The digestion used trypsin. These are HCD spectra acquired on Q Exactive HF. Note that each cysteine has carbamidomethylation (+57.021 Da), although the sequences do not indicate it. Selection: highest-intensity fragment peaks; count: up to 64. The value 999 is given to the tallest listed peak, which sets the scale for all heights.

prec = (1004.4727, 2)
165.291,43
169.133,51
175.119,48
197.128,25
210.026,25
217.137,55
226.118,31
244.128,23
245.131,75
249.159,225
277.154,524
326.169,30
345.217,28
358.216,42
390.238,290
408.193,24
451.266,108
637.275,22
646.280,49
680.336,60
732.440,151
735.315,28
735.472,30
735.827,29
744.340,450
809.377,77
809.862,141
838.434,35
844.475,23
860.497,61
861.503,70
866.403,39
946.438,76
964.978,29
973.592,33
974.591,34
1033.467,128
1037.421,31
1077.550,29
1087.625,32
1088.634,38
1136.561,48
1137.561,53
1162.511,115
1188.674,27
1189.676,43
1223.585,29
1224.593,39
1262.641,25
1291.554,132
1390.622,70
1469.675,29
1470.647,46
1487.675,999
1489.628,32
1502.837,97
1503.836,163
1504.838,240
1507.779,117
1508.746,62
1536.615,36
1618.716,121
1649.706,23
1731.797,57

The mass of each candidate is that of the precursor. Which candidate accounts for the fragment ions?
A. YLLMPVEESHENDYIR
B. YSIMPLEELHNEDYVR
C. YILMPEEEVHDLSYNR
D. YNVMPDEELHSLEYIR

Best fit: A

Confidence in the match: high, 99%
Fragment assignments: 169.133 [int(PV-CO)]; 175.119 [y1]; 197.128 [int(PV)]; 217.137 [int(LM-CO)]; 245.131 [int(LM)]; 249.159 [a2]; 277.154 [b2]; 326.169 [int(PVE)]; 358.216 [int(LLM)]; 390.238 [b3]; 451.266 [y3]; 637.275 [y10-H2O 2+]; 646.280 [y10 2+]; 680.336 [y5]; 735.827 [y12-NH3 2+]; 744.340 [y12 2+]; 809.377 [y6]; 809.862 [y13 2+]; 866.403 [y14 2+]; 946.438 [y7]; 1033.467 [y8]; 1162.511 [y9]; 1291.554 [y10]; 1390.622 [y11]; 1469.675 [y12-H2O]; 1470.647 [y12-NH3]; 1487.675 [y12]; 1618.716 [y13]; 1731.797 [y14]